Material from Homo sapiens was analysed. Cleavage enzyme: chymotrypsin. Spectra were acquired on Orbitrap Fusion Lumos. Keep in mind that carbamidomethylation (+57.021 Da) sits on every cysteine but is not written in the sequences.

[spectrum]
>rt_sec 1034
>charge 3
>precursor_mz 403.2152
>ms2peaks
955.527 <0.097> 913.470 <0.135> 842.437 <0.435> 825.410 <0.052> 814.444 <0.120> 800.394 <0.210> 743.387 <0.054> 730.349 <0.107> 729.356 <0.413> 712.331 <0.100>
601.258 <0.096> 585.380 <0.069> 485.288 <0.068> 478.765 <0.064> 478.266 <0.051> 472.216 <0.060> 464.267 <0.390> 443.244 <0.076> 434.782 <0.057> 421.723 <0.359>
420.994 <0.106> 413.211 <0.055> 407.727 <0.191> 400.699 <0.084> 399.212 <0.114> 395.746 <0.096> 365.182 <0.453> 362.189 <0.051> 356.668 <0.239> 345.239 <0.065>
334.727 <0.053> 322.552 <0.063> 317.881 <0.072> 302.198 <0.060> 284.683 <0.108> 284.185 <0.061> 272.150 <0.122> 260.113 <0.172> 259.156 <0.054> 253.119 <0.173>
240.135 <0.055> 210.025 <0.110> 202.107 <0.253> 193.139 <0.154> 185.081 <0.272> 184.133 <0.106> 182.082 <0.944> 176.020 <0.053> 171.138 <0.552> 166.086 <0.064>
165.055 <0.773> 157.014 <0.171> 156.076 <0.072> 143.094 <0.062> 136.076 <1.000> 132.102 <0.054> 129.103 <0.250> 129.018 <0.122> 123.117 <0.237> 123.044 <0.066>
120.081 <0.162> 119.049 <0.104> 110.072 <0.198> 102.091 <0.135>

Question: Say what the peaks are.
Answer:
  182.082 y1 +Y
  253.119 y2 +A
  272.150 b4^2+
  729.356 b6 +AD
  365.182 b6^2+
  842.437 b7 +L
  421.723 b7^2+
  955.527 b8 +I
  478.266 b8^2+
  240.135 b2-H2O
  712.331 b6-NH3
  356.668 b6-NH3^2+
  825.410 b7-NH3
  413.211 b7-NH3^2+
  814.444 a7
  472.216 int ERAD
  136.076 imm Y

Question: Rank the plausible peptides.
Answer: KEERADLIAY
Confidence in the match: 0.99
Could also be: -

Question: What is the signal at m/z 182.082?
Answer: The signal at m/z 182.082 is annotated y1: the last residue (Y), charge 1+.

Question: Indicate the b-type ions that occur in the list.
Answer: b4, b6, b7 and b8.